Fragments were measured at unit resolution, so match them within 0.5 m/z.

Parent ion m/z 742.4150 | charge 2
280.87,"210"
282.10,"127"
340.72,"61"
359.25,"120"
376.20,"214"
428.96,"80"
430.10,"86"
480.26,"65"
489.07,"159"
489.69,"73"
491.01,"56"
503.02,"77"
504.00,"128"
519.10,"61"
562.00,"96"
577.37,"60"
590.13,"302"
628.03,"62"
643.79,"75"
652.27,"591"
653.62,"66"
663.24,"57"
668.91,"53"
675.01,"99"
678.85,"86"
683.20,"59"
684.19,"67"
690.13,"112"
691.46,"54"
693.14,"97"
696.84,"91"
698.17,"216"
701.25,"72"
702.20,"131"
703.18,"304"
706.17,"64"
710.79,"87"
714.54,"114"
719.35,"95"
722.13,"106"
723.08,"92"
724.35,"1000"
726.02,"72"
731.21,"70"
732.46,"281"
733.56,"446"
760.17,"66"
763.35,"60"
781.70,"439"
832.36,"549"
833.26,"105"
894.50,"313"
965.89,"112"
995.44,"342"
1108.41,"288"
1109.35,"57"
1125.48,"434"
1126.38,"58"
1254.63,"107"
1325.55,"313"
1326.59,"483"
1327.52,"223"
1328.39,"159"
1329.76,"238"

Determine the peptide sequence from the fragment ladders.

Precursor m/z 742.4150, charge 2+, neutral mass 1482.815 Da.

The y ladder begins at 19.018 (water plus a proton) and is read from the C-terminus:
y1 376.20: +357.18 = K(+229.16)
y2 489.07: +112.87 = L/I
y3 652.27: +163.20 = Y
y4 781.70: +129.43 = E
y5 894.50: +112.80 = L/I
y7 1125.48: +230.98 = a gap consistent with A + C(+57.02)
Difference between MH+ and the last y ion: 358.34 = E with the terminal +229.16

From the N-terminus, the b series, with one proton (1.007) as its origin:
b2 519.10: +518.09 = a gap consistent with C(+57.02) + E, after taking off the terminal +229.16
b3 590.13: +71.03 = A
b4 703.18: +113.05 = L/I
b5 832.36: +129.18 = E
b6 995.44: +163.08 = Y
b7 1108.41: +112.97 = L/I
From the final b ion to the full peptide (MH+, water subtracted): 357.40 = K(+229.16)

From b 519.10, y 1125.48 and the neutral mass: 159.75 = C(+57.02)

Match: (+229.16)-EC(+57.02)AIEYLK(+229.16), calculated mass 1482.816 Da. The steps do not tell L from I, so the letters chosen there are not shown by the ladders.

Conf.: confident, 99%
Assignments:
359.25	b1 or y1-NH3
376.20	y1
489.07	y2
491.01	a2
519.10	b2
562.00	a3
590.13	b3
652.27	y3
703.18	b4
733.56	p-H2O++
763.35	y4-H2O
781.70	y4
832.36	b5
833.26	b5 13C
894.50	y5
995.44	b6
1108.41	b7
1109.35	b7 13C
1125.48	y7
1126.38	y7 13C